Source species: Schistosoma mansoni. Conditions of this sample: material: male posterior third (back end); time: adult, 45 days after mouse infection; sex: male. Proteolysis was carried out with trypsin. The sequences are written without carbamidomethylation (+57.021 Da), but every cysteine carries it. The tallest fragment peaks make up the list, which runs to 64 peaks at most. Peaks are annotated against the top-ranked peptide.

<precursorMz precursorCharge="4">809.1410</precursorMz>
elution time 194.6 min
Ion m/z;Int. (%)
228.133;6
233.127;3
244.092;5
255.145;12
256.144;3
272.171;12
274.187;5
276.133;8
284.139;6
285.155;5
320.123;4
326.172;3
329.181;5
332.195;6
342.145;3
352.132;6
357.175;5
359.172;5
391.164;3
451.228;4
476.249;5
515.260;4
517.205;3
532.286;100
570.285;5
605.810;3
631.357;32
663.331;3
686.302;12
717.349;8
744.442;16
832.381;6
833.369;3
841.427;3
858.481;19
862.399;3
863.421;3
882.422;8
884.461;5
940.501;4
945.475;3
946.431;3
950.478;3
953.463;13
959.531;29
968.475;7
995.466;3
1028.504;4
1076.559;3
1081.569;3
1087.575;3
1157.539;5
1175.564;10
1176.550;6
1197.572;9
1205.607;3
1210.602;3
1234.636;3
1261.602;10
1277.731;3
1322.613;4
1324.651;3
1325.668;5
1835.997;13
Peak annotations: y5 686.302, y7 946.431, y10 1261.602, y22^3+ 862.399, b3 352.132, y7-CH4SO 882.422, y8-CH4SO 953.463, b4-CH4SO 359.172
Assignment: GM[Oxidation]FALLPLDTFSHGILENPFALM[Oxidation]HQMDR [60%]
Precursor neutral mass: 3232.535 Da